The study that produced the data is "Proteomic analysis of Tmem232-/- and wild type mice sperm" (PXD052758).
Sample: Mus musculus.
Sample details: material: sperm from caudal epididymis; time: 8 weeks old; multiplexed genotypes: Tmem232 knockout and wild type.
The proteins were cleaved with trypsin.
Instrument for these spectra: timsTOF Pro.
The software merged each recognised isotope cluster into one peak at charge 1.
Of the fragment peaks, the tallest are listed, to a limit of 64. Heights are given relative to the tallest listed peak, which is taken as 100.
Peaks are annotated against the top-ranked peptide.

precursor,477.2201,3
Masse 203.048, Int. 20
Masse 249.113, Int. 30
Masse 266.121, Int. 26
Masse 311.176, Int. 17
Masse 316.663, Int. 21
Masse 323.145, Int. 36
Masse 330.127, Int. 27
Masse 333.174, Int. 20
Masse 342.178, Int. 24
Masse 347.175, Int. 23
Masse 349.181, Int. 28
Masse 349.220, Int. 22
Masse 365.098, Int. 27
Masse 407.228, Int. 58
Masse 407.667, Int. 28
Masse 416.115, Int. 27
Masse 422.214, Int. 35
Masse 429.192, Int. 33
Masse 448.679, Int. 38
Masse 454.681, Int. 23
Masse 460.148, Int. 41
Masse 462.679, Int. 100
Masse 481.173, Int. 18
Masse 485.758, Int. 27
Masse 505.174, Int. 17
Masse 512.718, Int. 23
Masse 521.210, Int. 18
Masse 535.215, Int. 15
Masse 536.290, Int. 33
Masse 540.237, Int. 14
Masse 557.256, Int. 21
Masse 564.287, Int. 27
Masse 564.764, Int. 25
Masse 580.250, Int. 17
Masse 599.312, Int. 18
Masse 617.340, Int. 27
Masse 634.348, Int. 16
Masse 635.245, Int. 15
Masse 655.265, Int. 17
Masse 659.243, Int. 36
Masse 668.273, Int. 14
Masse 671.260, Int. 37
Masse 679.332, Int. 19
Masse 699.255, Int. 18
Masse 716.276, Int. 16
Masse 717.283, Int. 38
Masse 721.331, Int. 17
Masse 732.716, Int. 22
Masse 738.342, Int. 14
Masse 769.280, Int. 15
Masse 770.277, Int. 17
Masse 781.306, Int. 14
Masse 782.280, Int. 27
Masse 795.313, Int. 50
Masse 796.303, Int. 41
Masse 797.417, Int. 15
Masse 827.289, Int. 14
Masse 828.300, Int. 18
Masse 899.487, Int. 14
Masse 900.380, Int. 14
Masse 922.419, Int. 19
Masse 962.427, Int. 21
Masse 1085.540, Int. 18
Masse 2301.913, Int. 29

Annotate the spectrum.
407.228 = y3 | 634.348 = y5 | 485.758 = y9^2+ | 1085.540 = y10 | 460.148 = b4 | 659.243 = b7 | 796.303 = b8 | 462.679 = b9^2+ | 323.145 = GHQ internal | 422.214 = GHQV internal

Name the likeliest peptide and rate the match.
PC[Carbamidomethyl]SDAAGHQVPYK
P(correct): 99%

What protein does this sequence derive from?
Di-N-acetylchitobiase (Ctbs, Q8R242), residues 264 to 276.

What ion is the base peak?
It is b9^2+ at m/z 462.679: the first 9 residues (PCSDAAGHQ), charge 2+.

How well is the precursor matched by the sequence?
We calculate m/z 477.2225, so the error is -5.0 ppm.

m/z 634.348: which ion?
m/z 634.348 is due to y5, that is, the last 5 residues (QVPYK), charge 1+.